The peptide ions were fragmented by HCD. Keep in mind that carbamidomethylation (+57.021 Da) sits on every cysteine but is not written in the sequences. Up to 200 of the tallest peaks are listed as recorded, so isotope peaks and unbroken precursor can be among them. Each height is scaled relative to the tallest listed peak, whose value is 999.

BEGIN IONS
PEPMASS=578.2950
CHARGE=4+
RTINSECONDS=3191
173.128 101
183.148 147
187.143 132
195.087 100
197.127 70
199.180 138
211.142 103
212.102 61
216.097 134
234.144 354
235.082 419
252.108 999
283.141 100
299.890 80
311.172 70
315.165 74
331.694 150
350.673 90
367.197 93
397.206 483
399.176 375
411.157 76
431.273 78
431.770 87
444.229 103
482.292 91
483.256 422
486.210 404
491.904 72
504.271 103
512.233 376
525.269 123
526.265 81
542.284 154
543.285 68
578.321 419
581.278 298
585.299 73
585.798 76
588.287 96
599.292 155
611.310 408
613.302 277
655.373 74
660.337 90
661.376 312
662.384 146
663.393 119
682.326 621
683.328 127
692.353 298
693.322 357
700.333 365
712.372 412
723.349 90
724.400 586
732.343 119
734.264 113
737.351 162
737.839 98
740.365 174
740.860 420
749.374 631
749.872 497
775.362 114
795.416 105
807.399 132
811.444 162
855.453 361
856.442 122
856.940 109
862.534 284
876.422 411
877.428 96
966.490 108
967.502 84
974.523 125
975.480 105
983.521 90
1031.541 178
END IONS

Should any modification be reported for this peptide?
No, nothing to report.

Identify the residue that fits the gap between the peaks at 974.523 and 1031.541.
The step is 57.018; glycine (G) has residue mass 57.021 and matches it.

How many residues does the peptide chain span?
Peptide length = 20 residues.

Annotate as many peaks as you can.
234.144,y2+ +SK
397.206,y3+ +Y
512.233,y4+ +D
611.310,y5+ +V
974.523,y8+ +HIL
1031.541,y9+ +G
692.353,y12++ +TNH
749.374,y13++ +N
856.442,y15++ +TL
252.108,b2+ +NH
399.176,b3+ +F
486.210,b4+ +S
599.292,b5+ +L
700.333,b6+ +T
350.673,b6++
737.351,b13++
491.904,b13+++
740.365,y13-H2O++
740.860,y13-NH3++
235.082,b2-NH3+
581.278,b5-H2O+
682.326,b6-H2O+
795.416,b7-H2O+
195.087,internal HG
216.097,internal NT
683.328,b6-H2O+ isotope
749.872,y13++ isotope
856.940,y15++ isotope

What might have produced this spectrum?
NHFSLTLNTNHGHILVDYSK - 0.99

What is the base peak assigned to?
m/z 252.108: b2+, the first 2 residues (NH), charge 1+.

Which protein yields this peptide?
Glucose-6-phosphate isomerase (GPI, P06744), residues 38 to 57.

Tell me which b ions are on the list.
b2, b3, b4, b5, b6 and b13.

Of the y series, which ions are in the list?
y2, y3, y4, y5, y8, y9, y12, y13 and y15.